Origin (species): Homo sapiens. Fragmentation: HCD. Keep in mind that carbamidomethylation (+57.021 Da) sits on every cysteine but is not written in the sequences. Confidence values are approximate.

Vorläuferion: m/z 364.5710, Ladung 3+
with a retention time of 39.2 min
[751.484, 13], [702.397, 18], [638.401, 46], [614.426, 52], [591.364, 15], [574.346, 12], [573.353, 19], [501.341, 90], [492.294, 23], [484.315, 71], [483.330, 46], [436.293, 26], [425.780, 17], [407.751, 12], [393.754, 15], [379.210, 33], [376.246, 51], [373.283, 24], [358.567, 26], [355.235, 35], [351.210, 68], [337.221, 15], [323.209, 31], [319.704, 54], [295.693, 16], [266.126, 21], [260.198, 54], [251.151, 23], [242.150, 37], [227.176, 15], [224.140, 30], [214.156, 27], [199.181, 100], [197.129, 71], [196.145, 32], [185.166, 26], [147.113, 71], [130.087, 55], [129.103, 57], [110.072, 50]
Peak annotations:
  147.11 y1
  260.20 y2
  373.28 y3
  501.34 y4
  638.40 y5
  319.70 y5++
  751.48 y6
  376.25 y6++
  425.78 y7++
  242.15 b2
  591.36 b5
  129.10 y1-H2O
  130.09 y1-NH3
  483.33 y4-H2O
  484.32 y4-NH3
  224.14 b2-H2O
  323.21 b3-H2O
  436.29 b4-H2O
  573.35 b5-H2O
  702.40 b6-NH3
  351.21 b6-H2O++
  407.75 b7-H2O++
  214.16 a2
  358.57 parent-H2O+++
  199.18 internal IL-CO
  227.18 internal IL
  251.15 internal LH
  266.13 internal HQ
  355.24 internal QIL
  379.21 internal LHQ
  492.29 internal LHQI
  110.07 imm H
Candidates, best first:
1. QLVLHQILK: 0.99
Mods: none | Precursor error: +4.5 ppm | Bonds covered: 7 of 8 | Protein's organism: Homo sapiens | Order taken from the database: Q1-L2